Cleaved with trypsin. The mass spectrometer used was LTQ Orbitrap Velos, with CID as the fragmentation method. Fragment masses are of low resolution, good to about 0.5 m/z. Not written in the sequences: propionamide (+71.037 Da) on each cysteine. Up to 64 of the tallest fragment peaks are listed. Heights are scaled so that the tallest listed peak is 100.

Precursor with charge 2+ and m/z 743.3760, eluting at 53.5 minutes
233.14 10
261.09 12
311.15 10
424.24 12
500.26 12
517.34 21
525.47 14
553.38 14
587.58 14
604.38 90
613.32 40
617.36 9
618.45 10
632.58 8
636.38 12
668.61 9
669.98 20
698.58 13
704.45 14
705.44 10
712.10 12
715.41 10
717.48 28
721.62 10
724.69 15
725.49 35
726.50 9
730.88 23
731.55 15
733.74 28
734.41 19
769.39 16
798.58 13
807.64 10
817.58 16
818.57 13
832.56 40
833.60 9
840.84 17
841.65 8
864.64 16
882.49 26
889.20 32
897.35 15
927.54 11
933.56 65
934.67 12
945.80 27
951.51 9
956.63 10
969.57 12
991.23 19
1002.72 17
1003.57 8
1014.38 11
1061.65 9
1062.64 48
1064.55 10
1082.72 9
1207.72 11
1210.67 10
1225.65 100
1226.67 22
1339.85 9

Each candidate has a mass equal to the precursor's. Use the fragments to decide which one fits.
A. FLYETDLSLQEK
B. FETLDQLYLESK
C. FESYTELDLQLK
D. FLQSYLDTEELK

A, that is, FLYETDLSLQEK. Count the b and y ions that match: 18 for A, 3 for B, 3 for C and 8 for D.

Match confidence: 99%
Peak labels: 233.14 a(2), 261.09 b(2), 424.24 b(3), 517.34 y(4), 553.38 b(4), 604.38 y(5), 613.32 y(10)++, 636.38 b(5)-H2O, 669.98 y(11)++, 717.48 y(6), 734.41 precursor-H2O++, 769.39 b(6), 832.56 y(7), 833.60 y(7) isotope, 882.49 b(7), 933.56 y(8), 934.67 y(8) isotope, 951.51 b(8)-H2O, 969.57 b(8), 1062.64 y(9), 1064.55 b(9)-H2O, 1082.72 b(9), 1210.67 b(10), 1225.65 y(10), 1226.67 y(10) isotope, 1339.85 b(11)